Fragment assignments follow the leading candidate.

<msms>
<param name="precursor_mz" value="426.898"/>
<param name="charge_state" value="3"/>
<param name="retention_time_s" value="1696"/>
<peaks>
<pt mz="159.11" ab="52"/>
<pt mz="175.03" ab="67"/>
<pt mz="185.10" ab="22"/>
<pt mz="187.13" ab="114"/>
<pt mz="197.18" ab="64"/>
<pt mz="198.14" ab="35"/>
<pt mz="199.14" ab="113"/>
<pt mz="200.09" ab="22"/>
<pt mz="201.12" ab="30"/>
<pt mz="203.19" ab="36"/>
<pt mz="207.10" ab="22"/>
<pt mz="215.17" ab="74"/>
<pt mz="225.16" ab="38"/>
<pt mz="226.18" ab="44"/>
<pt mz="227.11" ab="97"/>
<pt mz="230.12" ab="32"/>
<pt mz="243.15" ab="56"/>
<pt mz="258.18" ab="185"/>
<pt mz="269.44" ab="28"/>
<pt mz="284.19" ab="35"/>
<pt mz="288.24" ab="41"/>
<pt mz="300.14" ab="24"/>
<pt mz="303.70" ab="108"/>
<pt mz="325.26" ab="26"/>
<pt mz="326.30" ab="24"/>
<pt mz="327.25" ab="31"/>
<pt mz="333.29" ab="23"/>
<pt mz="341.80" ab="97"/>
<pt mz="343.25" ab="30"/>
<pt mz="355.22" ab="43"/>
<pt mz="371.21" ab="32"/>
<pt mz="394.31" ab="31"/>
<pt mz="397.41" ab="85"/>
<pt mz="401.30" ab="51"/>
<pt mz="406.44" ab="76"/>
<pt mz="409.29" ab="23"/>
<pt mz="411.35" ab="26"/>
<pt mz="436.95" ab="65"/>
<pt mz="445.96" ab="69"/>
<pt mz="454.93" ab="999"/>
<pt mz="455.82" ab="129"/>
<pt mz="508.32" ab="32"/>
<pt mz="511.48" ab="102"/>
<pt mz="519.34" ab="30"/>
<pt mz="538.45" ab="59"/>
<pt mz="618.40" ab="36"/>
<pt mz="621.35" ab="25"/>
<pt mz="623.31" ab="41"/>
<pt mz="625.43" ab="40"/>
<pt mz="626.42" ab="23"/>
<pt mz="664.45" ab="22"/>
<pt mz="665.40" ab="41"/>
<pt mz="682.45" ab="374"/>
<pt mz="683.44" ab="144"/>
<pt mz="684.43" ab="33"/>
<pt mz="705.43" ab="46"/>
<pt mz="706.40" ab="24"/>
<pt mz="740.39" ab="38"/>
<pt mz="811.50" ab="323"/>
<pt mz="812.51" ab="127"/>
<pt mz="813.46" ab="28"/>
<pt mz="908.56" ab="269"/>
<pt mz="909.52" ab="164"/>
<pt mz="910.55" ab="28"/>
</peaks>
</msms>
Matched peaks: 230.12 a3, 258.18 b3, 288.24 y2, 303.70 y8+++, 341.80 y6++, 397.41 y7-H2O++ or y11-H2O+++, 401.30 y3, 406.44 y7++, 454.93 y8++, 511.48 y9++, 538.45 y4, 625.43 y5, 682.45 y6, 683.44 y6 isotope, 811.50 y7, 812.51 y7 isotope, 908.56 y8, 909.52 y8 isotope
Best hit: AGELPEGSHILR - 0.99
Molecular formula: C55H91N17O18; Backbone bonds with an ion: 8 of 11; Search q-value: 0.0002; Order not shown by the fragments: A1-E3, L11-R12

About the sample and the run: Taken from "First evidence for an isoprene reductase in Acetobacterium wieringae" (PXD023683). Recorded for this sample: organism: enrichment culture (Acetobacterium wieringae and Comamonas sp.); material: cells; medium: H2/bicarbonate minimal medium; treatment: no isoprene; time: 10 days. Digested with trypsin. Note that the data were acquired on Orbitrap Fusion Lumos with HCD fragmentation. Fragment tolerance: 0.5 m/z.